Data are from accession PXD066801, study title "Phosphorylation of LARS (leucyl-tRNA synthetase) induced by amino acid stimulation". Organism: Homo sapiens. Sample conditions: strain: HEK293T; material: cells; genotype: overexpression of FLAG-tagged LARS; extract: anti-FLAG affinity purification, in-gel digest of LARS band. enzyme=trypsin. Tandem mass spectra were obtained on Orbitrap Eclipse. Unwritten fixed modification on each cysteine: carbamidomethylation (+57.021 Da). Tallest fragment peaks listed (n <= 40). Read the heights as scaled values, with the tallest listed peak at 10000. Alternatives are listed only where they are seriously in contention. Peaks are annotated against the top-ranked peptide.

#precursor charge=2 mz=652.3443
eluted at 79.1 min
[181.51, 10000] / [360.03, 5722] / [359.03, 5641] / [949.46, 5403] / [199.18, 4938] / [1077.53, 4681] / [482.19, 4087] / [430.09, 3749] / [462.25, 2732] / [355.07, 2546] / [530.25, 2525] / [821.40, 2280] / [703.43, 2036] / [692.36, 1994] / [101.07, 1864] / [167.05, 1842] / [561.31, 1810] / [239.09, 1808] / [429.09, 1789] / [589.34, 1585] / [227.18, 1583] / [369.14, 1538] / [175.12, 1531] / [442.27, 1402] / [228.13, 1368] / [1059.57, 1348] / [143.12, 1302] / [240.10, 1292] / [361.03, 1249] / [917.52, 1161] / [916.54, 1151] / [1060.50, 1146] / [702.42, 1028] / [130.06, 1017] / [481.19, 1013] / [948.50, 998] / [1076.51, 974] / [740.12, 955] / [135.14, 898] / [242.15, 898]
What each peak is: 175.12: y1, 462.25: y3, 561.31: y4, 692.36: y5, 821.40: y6, 949.46: y7, 227.18: b2, 1060.50: y8-NH3, 530.25: y8-H2O(2+), 199.18: a2, 101.07: Q immonium
Proposed peptide: LLQQEMVTWR
Confidence in the match: 0.99
Modifications: none
Elemental formula: C58H94N16O16S
Calculated monoisotopic mass: 1302.6754 Da
Precursor mass error: -1.1 ppm
Backbone bonds with an ion: 7 of 9
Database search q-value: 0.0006
From protein: Nuclear pore complex protein Nup107 (NUP107, P57740)
Specificity: one end was not made by the enzyme
Order taken from the database: T8-W9